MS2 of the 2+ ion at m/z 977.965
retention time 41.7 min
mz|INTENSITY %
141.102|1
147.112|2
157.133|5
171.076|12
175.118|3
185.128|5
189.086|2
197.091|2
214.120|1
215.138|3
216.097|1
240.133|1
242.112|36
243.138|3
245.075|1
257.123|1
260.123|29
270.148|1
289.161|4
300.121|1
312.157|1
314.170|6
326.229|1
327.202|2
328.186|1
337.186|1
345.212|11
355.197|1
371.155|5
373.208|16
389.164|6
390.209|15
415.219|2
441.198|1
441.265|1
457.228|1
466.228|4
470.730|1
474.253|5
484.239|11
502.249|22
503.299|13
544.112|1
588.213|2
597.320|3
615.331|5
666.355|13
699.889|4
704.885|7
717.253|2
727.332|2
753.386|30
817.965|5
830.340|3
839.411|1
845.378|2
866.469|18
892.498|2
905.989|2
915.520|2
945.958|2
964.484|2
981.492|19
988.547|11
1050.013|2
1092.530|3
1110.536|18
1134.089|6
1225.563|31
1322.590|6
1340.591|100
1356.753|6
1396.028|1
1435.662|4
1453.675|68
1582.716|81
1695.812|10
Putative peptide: STAIEIDDEDISYLTNR
Reliability: 0.99
Mods: none | Backbone bonds with an ion: 14 of 16 | Observed mass: 1953.915 Da
Annotated peaks: 157.133 is int. AI-CO | 171.076 is b2-H2O | 175.118 is y1 | 185.128 is int. AI | 189.086 is b2 | 215.138 is int. LT | 216.097 is int. TN | 242.112 is b3-H2O | 245.075 is int. DE | 260.123 is b3 | 289.161 is y2 | 314.170 is int. AIE | 345.212 is a4 | 355.197 is b4-H2O | 373.208 is b4 | 390.209 is y3 | 415.219 is int. TAIE | 474.253 is a5 | 484.239 is b5-H2O | 502.249 is b5 | 597.320 is b6-H2O | 615.331 is b6 | 666.355 is y5 | 753.386 is y6 | 845.378 is b8 | 866.469 is y7 | 981.492 is y8 | 1092.530 is y9-H2O | 1110.536 is y9 | 1225.563 is y10 | 1322.590 is y11-H2O | 1340.591 is y11 | 1435.662 is y12-H2O | 1453.675 is y12 | 1582.716 is y13 | 1695.812 is y14

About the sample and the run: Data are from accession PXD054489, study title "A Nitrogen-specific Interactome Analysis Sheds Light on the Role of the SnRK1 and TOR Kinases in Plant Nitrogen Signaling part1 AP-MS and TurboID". The sample originates from Arabidopsis thaliana. The peptides result from digestion with trypsin. Measurements were performed with Q Exactive as the instrument.